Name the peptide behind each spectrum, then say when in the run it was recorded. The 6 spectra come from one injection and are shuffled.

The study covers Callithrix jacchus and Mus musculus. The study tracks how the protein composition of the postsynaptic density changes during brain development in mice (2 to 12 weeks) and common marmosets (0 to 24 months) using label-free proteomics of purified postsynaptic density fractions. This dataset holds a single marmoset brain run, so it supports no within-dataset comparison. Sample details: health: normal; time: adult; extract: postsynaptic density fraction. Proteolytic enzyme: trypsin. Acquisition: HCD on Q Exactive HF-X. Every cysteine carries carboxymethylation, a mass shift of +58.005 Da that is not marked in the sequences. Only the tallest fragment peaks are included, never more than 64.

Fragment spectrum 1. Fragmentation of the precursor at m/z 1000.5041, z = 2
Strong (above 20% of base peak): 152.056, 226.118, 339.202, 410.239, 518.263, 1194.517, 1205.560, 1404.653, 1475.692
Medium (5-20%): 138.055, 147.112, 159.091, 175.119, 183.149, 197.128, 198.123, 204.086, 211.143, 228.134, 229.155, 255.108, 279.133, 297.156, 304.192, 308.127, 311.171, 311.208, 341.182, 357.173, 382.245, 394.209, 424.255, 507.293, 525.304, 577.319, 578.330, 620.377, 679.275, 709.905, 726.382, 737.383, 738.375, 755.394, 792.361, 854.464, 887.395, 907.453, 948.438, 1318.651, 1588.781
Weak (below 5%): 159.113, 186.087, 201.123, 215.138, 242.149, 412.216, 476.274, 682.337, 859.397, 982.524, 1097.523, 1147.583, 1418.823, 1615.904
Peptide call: SVPQIAPLPSSMLCPICK, near certain, 99%
Annotated peaks: y12 at 1404.653 | int. PQI at 339.202 | int. PQIA at 410.239 | y10 at 1194.517 | y13 at 1475.692 | y4 at 518.263 | b5-H2O at 507.293 | y5 at 679.275 | y14 at 1588.781 | b5 at 525.304 | b6-H2O at 578.330 | y2 at 308.127 | y16²⁺ at 907.453 | y6 at 792.361 | b4-H2O at 394.209 | int. PQIAPL at 620.377 | y1 at 147.112 | b4 at 412.216 | a2 at 159.113
Retention time: 219.5 min

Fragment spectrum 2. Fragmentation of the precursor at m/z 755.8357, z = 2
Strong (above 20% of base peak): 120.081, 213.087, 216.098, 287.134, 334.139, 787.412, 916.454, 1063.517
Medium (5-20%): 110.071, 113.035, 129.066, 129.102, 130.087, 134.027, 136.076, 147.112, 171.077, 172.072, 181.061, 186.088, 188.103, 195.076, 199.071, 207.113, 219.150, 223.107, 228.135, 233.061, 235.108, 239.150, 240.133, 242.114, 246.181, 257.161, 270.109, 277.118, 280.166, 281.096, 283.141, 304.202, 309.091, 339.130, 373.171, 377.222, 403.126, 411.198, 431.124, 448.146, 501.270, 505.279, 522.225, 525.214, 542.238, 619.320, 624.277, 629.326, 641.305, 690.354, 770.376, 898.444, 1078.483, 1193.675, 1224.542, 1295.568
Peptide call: TNACFEPANQMVK, near certain, 99%
Annotated peaks: y7 at 787.412 | b2 at 216.098 | immonium F at 120.081 | b3 at 287.134 | y9 at 1063.517 | y8 at 916.454 | y1 at 147.112 | y1-H2O at 129.102 | int. PANQ at 411.198 | y10 at 1224.542 | int. PANQM at 542.238 | int. PANQMV at 641.305 | y8-H2O at 898.444 | int. FE at 277.118 | y11 at 1295.568 | b2-NH3 at 199.071 | y5 at 619.320 | y2 at 246.181 | b4 at 448.146 | b3-NH3 at 270.109 | int. AC at 233.061 | y1-NH3 at 130.087 | y7-NH3 at 770.376 | int. PAN at 283.141 | y3 at 377.222 | int. CF-CO at 281.096 | b4-NH3 at 431.124 | int. CF at 309.091 | y6 at 690.354 | y4 at 505.279 | a2 at 188.103 | int. NA at 186.088
Retention time: 173.0 min

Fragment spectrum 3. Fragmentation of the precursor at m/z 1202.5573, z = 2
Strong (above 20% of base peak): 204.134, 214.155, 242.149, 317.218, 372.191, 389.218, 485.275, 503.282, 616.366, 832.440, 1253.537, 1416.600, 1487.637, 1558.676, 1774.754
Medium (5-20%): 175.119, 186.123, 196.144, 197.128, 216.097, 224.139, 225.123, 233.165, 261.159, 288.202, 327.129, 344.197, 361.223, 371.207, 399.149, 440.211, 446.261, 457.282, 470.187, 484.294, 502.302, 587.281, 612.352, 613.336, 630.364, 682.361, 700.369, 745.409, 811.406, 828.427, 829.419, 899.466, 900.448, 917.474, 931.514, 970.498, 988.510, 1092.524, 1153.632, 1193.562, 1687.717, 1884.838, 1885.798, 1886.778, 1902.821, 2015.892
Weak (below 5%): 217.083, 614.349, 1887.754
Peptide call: QLFLQSEAAYCCVSELGELGK, near certain, 99%
Annotated peaks: b3 at 389.218 | b2 at 242.149 | y12 at 1416.600 | y5 at 503.282 | y8 at 832.440 | y13 at 1487.637 | y16 at 1774.754 | y11 at 1253.537 | b3-NH3 at 372.191 | y14 at 1558.676 | y6 at 616.366 | a2 at 214.155 | b4-NH3 at 485.275 | y3 at 317.218 | y2 at 204.134 | y10 at 1092.524 | int. LF at 261.159 | b4 at 502.302 | b5-NH3 at 613.336 | y15 at 1687.717 | y7 at 745.409 | b3-H2O at 371.207 | y17-NH3 at 1885.798 | b2-H2O at 224.139 | b6-NH3 at 700.369 | int. LF-CO at 233.165 | b5-H2O at 612.352 | y17 at 1902.821 | y18 at 2015.892 | b8-NH3 at 900.448 | y9 at 931.514 | y4 at 446.261 | b4-H2O at 484.294 | b5 at 630.364 | b2-NH3 at 225.123 | b9-H2O at 970.498 | b7-H2O at 828.427 | b9 at 988.510 | int. QS at 216.097 | b8 at 917.474 | b8-H2O at 899.466 | y2-H2O at 186.123 | a3 at 361.223 | int. SE at 217.083
Retention time: 225.4 min

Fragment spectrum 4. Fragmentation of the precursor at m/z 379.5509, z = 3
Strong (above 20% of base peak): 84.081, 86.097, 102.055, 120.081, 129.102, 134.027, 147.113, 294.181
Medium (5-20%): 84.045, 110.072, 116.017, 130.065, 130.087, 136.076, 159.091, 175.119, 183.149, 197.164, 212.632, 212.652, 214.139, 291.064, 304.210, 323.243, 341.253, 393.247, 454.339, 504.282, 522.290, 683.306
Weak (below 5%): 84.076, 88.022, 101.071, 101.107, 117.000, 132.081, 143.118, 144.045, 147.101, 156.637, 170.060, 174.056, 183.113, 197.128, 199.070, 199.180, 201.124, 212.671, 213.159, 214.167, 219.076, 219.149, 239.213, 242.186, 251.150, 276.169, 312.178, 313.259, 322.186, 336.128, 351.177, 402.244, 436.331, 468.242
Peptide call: KLVLCEVFK, near certain, 99%
Annotated peaks: immonium L/I at 86.097 | immonium K-NH3 at 84.081 | immonium F at 120.081 | y1-H2O at 129.102 | y1 at 147.113 | y2 at 294.181 | immonium E at 102.055 | y1-NH3 at 130.087 | b3 at 341.253 | immonium E-H2O at 84.045 | b4 at 454.339 | y3 at 393.247 | y4 at 522.290 | int. CE at 291.064 | b3-H2O at 323.243 | y5 at 683.306 | y4-H2O at 504.282 | y2-H2O at 276.169 | a1 at 101.107 | b2 at 242.186 | int. LV at 213.159 | a3 at 313.259 | b4-H2O at 436.331 | y3²⁺ at 197.128
Retention time: 201.1 min

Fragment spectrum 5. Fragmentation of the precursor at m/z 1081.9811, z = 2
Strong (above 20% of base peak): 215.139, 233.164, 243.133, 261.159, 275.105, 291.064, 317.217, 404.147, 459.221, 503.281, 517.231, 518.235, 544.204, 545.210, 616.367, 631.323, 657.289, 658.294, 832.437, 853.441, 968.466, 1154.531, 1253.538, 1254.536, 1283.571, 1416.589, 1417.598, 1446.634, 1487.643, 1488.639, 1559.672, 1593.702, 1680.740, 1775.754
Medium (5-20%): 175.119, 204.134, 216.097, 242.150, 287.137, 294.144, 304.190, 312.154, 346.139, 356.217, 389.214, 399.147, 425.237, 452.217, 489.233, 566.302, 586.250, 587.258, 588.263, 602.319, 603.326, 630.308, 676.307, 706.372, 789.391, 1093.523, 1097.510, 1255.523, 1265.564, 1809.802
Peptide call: FLQSEAAYCCVSELGELGK, near certain, 99%
Annotated peaks: a2 at 233.164 | y5 at 503.281 | y11 M+1 at 1254.536 | b2 at 261.159 | y6 at 616.367 | y8 at 832.437 | b4-NH3 at 459.221 | y11 at 1253.538 | y12 at 1416.589 | y13 at 1487.643 | y3 at 317.217 | y2 at 204.134 | b5-NH3 at 588.263 | b3 at 389.214
Retention time: 217.7 min

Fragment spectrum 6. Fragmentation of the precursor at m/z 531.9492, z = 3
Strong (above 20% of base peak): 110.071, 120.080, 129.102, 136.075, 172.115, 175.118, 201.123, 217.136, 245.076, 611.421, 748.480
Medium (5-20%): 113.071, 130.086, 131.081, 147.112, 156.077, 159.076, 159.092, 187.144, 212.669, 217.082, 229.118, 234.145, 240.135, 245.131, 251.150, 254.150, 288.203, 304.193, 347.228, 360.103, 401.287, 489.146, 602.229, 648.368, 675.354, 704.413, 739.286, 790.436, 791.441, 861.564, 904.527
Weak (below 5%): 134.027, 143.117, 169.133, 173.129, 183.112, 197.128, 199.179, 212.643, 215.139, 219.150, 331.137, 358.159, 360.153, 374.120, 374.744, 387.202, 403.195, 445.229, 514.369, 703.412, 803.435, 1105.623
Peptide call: MLDEDEIHPLLIR, near certain, 99%
Annotated peaks: a2 at 217.136 | y5 at 611.421 | immonium H at 110.071 | y6 at 748.480 | int. DE at 245.076 | int. LD-CO at 201.123 | y1 at 175.118 | int. DEDE at 489.146 | int. DED at 360.103 | y7 at 861.564 | b2 at 245.131 | int. DE-CO at 217.082 | int. LD at 229.118 | int. IH at 251.150 | y3 at 401.287 | y11²⁺ at 675.354 | y2 at 288.203 | y4 at 514.369 | int. LDE at 358.159 | y9 at 1105.623 | b3 at 360.153 | y6²⁺ at 374.744 | int. EDE at 374.120
Retention time: 202.9 min